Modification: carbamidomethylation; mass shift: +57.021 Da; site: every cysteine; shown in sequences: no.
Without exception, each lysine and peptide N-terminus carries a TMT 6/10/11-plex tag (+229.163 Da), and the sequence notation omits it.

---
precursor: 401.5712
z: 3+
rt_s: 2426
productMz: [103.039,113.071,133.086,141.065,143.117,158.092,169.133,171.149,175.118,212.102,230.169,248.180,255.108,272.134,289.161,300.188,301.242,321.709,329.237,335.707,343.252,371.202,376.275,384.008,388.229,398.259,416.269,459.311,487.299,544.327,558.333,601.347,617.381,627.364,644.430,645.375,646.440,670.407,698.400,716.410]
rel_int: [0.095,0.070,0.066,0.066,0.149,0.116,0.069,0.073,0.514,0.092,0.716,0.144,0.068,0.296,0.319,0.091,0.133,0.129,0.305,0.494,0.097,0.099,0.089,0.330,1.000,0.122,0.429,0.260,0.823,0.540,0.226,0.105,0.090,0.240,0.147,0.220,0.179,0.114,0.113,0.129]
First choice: VSAGTAVVNR
Match probability: 99%
Modified residues: only the fixed ones; Theoretical neutral mass: 1201.6982 Da; Matched intensity: 63%; Bonds covered: 8 of 9; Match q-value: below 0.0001; Protein match: Proteasome subunit beta type-9 (Psmb9, P28076); Position in protein: 40-49; Organism: Mus musculus; Measured neutral mass: 1201.692 Da; Residues whose order the peaks leave open: A3-G4
Annotated peaks: 158.092 y1-NH3; 175.118 y1; 230.169 tag ion; 272.134 y2-NH3; 289.161 y2; 301.242 a1; 329.237 b1; 371.202 y3-NH3; 388.229 y3; 398.259 b2-H2O; 416.269 b2; 459.311 a3; 544.327 b4; 558.333 y5; 617.381 a5; 627.364 b5-H2O; 645.375 b5; 698.400 b6-H2O; 716.410 b6

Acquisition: The sample was obtained from Mus musculus. Conditions of this sample: material: CD4+ T cell blasts; extract: streptavidin affinity purification; mixed: p110δ-AviTag vs control pull-down, unstimulated vs TCR-stimulated. enzyme=trypsin. Precursors were fragmented using HCD; instrument: Q Exactive Plus.